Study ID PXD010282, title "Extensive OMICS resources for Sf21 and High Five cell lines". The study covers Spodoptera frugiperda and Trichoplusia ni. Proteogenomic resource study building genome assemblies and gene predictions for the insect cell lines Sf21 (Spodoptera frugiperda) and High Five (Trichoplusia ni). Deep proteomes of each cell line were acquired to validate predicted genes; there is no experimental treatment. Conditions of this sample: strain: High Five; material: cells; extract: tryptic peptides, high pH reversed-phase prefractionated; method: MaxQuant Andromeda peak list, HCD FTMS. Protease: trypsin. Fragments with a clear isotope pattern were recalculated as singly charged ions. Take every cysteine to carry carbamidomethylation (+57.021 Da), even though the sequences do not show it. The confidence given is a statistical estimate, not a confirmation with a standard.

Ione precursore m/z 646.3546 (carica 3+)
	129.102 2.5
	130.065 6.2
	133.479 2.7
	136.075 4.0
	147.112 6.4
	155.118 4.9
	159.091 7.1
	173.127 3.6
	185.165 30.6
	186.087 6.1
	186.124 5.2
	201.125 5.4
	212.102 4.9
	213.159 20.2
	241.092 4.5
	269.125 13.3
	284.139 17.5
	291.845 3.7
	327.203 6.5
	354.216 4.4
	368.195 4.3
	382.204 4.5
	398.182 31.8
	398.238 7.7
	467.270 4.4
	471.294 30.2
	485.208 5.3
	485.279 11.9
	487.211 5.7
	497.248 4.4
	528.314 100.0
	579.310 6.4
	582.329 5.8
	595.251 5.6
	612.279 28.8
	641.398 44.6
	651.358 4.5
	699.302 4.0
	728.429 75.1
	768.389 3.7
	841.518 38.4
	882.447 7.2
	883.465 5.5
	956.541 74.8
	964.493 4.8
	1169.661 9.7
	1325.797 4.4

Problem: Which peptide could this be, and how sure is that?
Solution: IVNASPWNVDLSIGPNIK - secure

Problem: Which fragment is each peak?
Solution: y5 528.314; y7 728.429; y9 956.541; y6 641.398; y8 841.518; PWN internal 398.182; a2 185.165; y4 471.294; PWNVD internal 612.279; b2 213.159; PW internal 284.139; GPN internal 269.125; b5 485.279; y11 1169.661; b4 398.238; b8 882.447; immonium W 159.091; b3 327.203; y1 147.112; NA internal 186.087; b6 582.329; LS internal 201.125; PN internal 212.102; b9-17 964.493; b5-18 467.270; PWNV internal 497.248; b7 768.389; LS-28 internal 173.127; y1-18 129.102

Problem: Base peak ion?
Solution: m/z 528.314, ion y5, the last 5 residues (GPNIK), charge 1+.

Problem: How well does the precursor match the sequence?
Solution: Error +0.1 ppm vs. calculated m/z 646.3545.

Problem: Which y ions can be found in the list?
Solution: y1, y4, y5, y6, y7, y8, y9 and y11.

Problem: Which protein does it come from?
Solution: X-ray repair cross-complementing protein 5-like (LOC113508035, A0A7E5X2X3, Trichoplusia ni), residues 211 to 228; number of other genes with the same peptide: 2.